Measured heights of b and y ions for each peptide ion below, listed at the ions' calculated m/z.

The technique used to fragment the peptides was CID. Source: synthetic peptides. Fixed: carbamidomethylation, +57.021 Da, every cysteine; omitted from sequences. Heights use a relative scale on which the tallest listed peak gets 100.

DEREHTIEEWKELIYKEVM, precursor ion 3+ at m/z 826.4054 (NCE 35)
245.077,1 (b(2));249.127,2 (y(2));253.636,1 (y(4)++);334.143,1 (b(5)++);335.167,1 (y(5)++);378.169,2 (y(3));384.667,7 (b(6)++);401.178,2 (b(3));441.209,5 (b(7)++);448.252,2 (y(7)++)
505.731,10 (b(8)++);506.264,12 (y(4));512.773,3 (y(8)++);530.221,6 (b(4));570.252,21 (b(9)++);576.820,4 (y(9)++);663.291,14 (b(10)++);667.279,11 (b(5));669.328,32 (y(5));669.860,32 (y(10)++)
727.339,14 (b(11)++);734.381,13 (y(11)++);782.412,59 (y(6));791.860,21 (b(12)++);798.903,12 (y(12)++);848.402,44 (b(13)++);855.445,2 (y(13)++);881.411,17 (b(7));895.496,18 (y(7));904.944,100 (b(14)++)
905.968,21 (y(14)++);974.498,2 (y(15)++);986.476,87 (b(15)++);1010.454,23 (b(8));1024.538,21 (y(8));1039.019,1 (y(16)++);1050.523,53 (b(16)++);1115.045,34 (b(17)++);1117.070,2 (y(17)++);1139.496,30 (b(9))
1152.633,6 (y(9));1164.579,34 (b(18)++);1181.591,1 (y(18)++);1325.576,14 (b(10));1338.713,2 (y(10));1453.671,1 (b(11));1467.755,1 (y(11));1582.713,1 (b(12));1596.798,1 (y(12));1695.797,1 (b(13))
1709.882,1 (y(13));1808.881,1 (b(14));1810.930,1 (y(14));1971.945,1 (b(15))

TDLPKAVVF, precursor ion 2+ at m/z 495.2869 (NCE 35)
166.086,42 (y(1));217.082,14 (b(2));265.155,27 (y(2));278.160,1 (b(5)++);330.166,26 (b(3));363.213,3 (b(7)++);364.223,1 (y(3));387.250,14 (y(7)++);412.747,97 (b(8)++);427.219,2 (b(4))
435.260,2 (y(4));444.763,1 (y(8)++);555.314,1 (b(5));563.355,2 (y(5));626.351,2 (b(6));660.408,56 (y(6));725.419,63 (b(7));773.492,22 (y(7));824.488,100 (b(8));888.519,1 (y(8))

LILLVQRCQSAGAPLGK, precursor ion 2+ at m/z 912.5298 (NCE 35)
317.218,2 (y(3));340.259,5 (b(3));414.271,41 (y(4));453.344,3 (b(4));485.308,4 (y(5));498.805,2 (b(8)++);542.330,13 (y(6));552.412,2 (b(5));606.350,4 (b(10)++);613.367,12 (y(7))
636.828,5 (y(12)++);641.869,40 (b(11)++);670.379,4 (b(12)++);680.471,3 (b(6));686.362,6 (y(13)++);700.399,11 (y(8));705.898,4 (b(13)++);742.904,8 (y(14)++);754.424,2 (b(14)++);799.446,18 (y(15)++)
828.457,2 (y(9));836.572,9 (b(7));839.477,10 (b(16)++);855.988,15 (y(16)++);988.488,12 (y(10));996.602,5 (b(8));1124.661,15 (b(9));1144.589,11 (y(11));1211.693,11 (b(10));1272.648,13 (y(12))
1282.730,30 (b(11));1339.751,10 (b(12));1371.716,7 (y(13));1410.789,100 (b(13));1507.841,1 (b(14));1597.884,1 (y(15));1620.925,8 (b(15));1677.947,4 (b(16));1710.968,1 (y(16))

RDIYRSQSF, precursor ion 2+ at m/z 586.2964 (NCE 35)
166.086,2 (y(1));253.118,20 (y(2));272.135,62 (b(2));312.659,1 (y(5)++);352.696,37 (b(5)++);381.177,2 (y(3));385.219,13 (b(3));396.212,16 (b(6)++);460.241,33 (b(7)++);468.209,3 (y(4))
503.757,41 (b(8)++);548.283,33 (b(4));624.310,8 (y(5));704.384,8 (b(5));787.373,28 (y(6));791.416,4 (b(6));900.457,100 (y(7));919.474,1 (b(7));1006.506,1 (b(8));1015.484,36 (y(8))

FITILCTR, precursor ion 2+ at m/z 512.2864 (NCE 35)
175.119,2 (y(1));261.160,15 (b(2));275.144,1 (y(4)++);276.167,9 (y(2));331.686,1 (y(5)++);362.207,7 (b(3));382.210,16 (y(6)++);436.197,24 (y(3));438.752,2 (y(7)++);475.292,6 (b(4))
549.281,20 (y(4));588.376,8 (b(5));662.365,10 (y(5));748.406,6 (b(6));763.413,100 (y(6));849.454,2 (b(7));876.497,1 (y(7))

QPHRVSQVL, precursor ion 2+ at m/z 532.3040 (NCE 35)
226.119,2 (b(2));231.170,5 (y(2));309.677,1 (b(5)++);351.219,1 (y(6)++);353.193,1 (b(6)++);359.229,2 (y(3));363.178,1 (b(3));417.222,2 (b(7)++);419.748,100 (y(7)++);446.261,3 (y(4))
466.757,10 (b(8)++);468.275,1 (y(8)++);519.279,1 (b(4));545.329,1 (y(5));618.347,1 (b(5));701.430,3 (y(6));705.379,1 (b(6));833.438,1 (b(7));838.489,9 (y(7));932.506,1 (b(8))

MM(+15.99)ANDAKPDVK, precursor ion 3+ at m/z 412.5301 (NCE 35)
147.113,4 (y(1));181.108,1 (y(3)++);246.181,67 (y(2));279.083,7 (b(2));293.682,1 (y(5)++);329.200,30 (y(6)++);350.120,2 (b(3));361.208,1 (y(3));386.714,1 (y(7)++);389.665,1 (b(7)++)
438.191,1 (b(8)++);443.735,2 (y(8)++);458.261,9 (y(4));464.163,11 (b(4));479.254,24 (y(9)++);495.705,100 (b(9)++);545.239,2 (b(10)++);552.771,15 (y(10)++);579.190,19 (b(5));586.356,1 (y(5))
650.227,3 (b(6));657.393,1 (y(6));772.420,1 (y(7));778.322,5 (b(7));875.375,1 (b(8));886.463,1 (y(8));957.500,1 (y(9))

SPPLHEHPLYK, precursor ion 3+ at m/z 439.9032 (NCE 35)
147.113,1 (y(1));185.092,22 (b(2));212.134,1 (y(3)++);260.660,1 (y(4)++);266.648,1 (b(5)++);282.145,1 (b(3));310.176,3 (y(2));329.190,1 (y(5)++);393.711,1 (y(6)++);395.229,1 (b(4))
399.698,4 (b(7)++);423.260,1 (y(3));448.225,1 (b(8)++);462.240,12 (y(7)++);504.767,2 (b(9)++);518.782,6 (y(8)++);520.313,14 (y(4));532.288,1 (b(5));567.309,100 (y(9)++);586.298,4 (b(10)++)
615.835,7 (y(10)++);657.372,4 (y(5));661.330,1 (b(6));786.414,3 (y(6));798.389,2 (b(7));923.473,2 (y(7));1008.526,1 (b(9));1036.557,1 (y(8))

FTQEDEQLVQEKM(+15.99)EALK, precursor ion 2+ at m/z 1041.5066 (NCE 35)
331.234,12 (y(3));377.182,2 (b(3));460.277,9 (y(4));496.758,1 (y(8)++);506.225,9 (b(4));546.292,1 (y(9)++);607.312,19 (y(5));621.251,20 (b(5));731.385,21 (y(12)++);735.407,36 (y(6))
738.354,2 (b(12)++);750.294,14 (b(6));788.898,19 (y(13)++);811.872,5 (b(13)++);853.419,21 (y(14)++);864.450,41 (y(7));878.353,21 (b(7));911.912,21 (b(15)++);917.449,17 (y(15)++);968.454,20 (b(16)++)
991.437,44 (b(8));992.508,100 (y(8));1090.505,43 (b(9));1091.577,87 (y(9));1204.661,44 (y(10));1218.564,12 (b(10));1332.719,28 (y(11));1347.606,22 (b(11));1461.762,38 (y(12));1475.701,4 (b(12))
1576.789,21 (y(13));1622.737,5 (b(13));1705.831,4 (y(14));1751.779,11 (b(14));1822.816,10 (b(15));1833.890,1 (y(15));1935.900,4 (b(16))

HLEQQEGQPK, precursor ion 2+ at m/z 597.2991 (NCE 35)
244.166,36 (y(2));251.150,49 (b(2));372.224,3 (y(3));380.193,7 (b(3));383.180,2 (b(6)++);407.706,7 (y(7)++);411.691,1 (b(7)++);429.246,19 (y(4));475.720,2 (b(8)++);508.251,9 (b(4))
528.770,9 (y(9)++);558.288,11 (y(5));636.310,8 (b(5));686.347,13 (y(6));765.353,21 (b(6));814.405,31 (y(7));822.374,12 (b(7));943.448,100 (y(8));950.433,84 (b(8));1047.485,1 (b(9))
1056.532,43 (y(9))

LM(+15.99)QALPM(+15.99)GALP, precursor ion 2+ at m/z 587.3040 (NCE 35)
229.155,9 (y(2));261.127,4 (b(2));300.192,8 (y(3));357.213,4 (y(4));389.185,2 (b(3));460.222,6 (b(4));504.249,26 (y(5));573.307,100 (b(5));601.301,94 (y(6));670.359,24 (b(6))
714.385,5 (y(7));785.423,1 (y(8));817.395,4 (b(7));874.416,1 (b(8));913.481,1 (y(9));945.453,33 (b(9));1058.537,74 (b(10));1060.517,2 (y(10))

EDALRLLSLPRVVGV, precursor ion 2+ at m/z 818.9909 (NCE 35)
245.077,1 (b(2));274.176,1 (y(3));316.114,1 (b(3));370.245,1 (y(7)++);373.245,1 (y(4));406.237,1 (b(7)++);429.198,1 (b(4));449.753,1 (b(8)++);470.303,1 (y(9)++);506.295,1 (b(9)++)
529.346,1 (y(5));585.299,2 (b(5));604.896,1 (y(11)++);626.398,7 (y(6));632.872,5 (b(11)++);661.438,1 (y(12)++);682.406,2 (b(12)++);696.956,100 (y(13)++);698.383,3 (b(6));731.941,1 (b(13)++)
739.482,4 (y(7));754.470,15 (y(14)++);760.451,7 (b(14)++);811.467,1 (b(7));826.515,6 (y(8));898.499,2 (b(8));939.599,7 (y(9));1011.583,8 (b(9));1052.683,10 (y(10));1108.636,1 (b(10))
1208.784,1 (y(11));1264.737,1 (b(11));1321.868,1 (y(12));1462.874,1 (b(13));1519.896,1 (b(14))